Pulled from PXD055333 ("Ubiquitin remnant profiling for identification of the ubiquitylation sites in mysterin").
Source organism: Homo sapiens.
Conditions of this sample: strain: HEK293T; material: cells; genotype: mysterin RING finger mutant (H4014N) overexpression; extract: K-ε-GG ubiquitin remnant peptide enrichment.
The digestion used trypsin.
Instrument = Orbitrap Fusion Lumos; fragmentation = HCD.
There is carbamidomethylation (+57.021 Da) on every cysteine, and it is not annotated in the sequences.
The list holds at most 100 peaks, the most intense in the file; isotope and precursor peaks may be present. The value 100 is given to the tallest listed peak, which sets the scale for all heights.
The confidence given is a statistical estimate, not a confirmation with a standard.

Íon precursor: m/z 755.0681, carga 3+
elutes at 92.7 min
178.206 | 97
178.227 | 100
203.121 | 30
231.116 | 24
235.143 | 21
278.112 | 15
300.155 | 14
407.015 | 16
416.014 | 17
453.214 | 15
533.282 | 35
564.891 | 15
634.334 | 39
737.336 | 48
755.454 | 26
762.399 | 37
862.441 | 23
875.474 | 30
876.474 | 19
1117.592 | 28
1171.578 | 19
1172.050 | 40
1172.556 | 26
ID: VMENGLLFK(gg)ELLQTPNFR (probable, 90%)
PTMs: a diglycine remnant of ubiquitin on K9
Chemical formula: C102H163N27O29S
Theoretical neutral mass: 2262.1831 Da
Mass error: -0.3 ppm
Bond coverage: 6 of 17
Source protein: Glycerol-3-phosphate dehydrogenase 1-like protein (GPD1L, Q8N335)
Precursor neutral mass: 2262.182 Da
Stretches of unproven order: V1-M2, E3-K9, E10-L11, P15-R18
Peak annotations: y4 at 533.282 | y5 +T at 634.334 | y6 +Q at 762.399 | y7 +L at 875.474 | y9 +EL at 1117.592 | b2 +VM at 231.116 | a2 at 203.121 | y7 M+1 at 876.474